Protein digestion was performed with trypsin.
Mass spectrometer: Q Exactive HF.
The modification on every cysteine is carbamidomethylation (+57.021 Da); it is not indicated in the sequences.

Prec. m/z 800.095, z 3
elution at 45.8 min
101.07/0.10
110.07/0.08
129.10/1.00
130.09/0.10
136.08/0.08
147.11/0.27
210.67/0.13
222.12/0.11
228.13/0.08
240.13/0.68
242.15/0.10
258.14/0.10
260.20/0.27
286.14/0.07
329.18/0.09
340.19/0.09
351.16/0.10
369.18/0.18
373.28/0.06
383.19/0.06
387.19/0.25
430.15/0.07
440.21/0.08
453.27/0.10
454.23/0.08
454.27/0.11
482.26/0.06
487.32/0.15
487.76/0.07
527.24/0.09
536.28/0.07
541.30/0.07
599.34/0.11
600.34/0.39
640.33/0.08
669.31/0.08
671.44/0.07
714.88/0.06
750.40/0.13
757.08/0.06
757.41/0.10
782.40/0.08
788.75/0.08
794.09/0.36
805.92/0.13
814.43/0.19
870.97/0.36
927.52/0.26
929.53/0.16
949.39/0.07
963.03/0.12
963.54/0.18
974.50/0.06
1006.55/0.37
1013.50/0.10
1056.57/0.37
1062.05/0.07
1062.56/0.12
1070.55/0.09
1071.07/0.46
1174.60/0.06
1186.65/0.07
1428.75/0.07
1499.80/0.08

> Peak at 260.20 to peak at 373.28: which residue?
The match is leucine or isoleucine (L/I): gap 113.08, residue mass 113.08.

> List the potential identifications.
#1 EKESALLQANQEKEEAINILK (confidence 0.90)

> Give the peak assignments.
147.11 [y1], 260.20 [y2], 373.28 [y3], 487.32 [y4], 671.44 [y6], 929.53 [y8], 1186.65 [y10], 1428.75 [y12], 714.88 [y12++], 1499.80 [y13], 750.40 [y13++], 814.43 [y14++], 870.97 [y15++], 927.52 [y16++], 963.03 [y17++], 1006.55 [y18++], 1071.07 [y19++], 757.08 [y20+++], 258.14 [b2], 387.19 [b3], 1013.50 [b18++], 129.10 [y1-H2O], 130.09 [y1-NH3], 805.92 [y14-NH3++], 1062.56 [y19-NH3++], 240.13 [b2-H2O], 369.18 [b3-H2O], 527.24 [b5-H2O], 640.33 [b6-H2O], 794.09 [p-H2O+++], 228.13 [internal-IN], 242.15 [internal-LQ], 101.07 [imm Q], 757.41 [y20+++ isotope], 963.54 [y17++ isotope]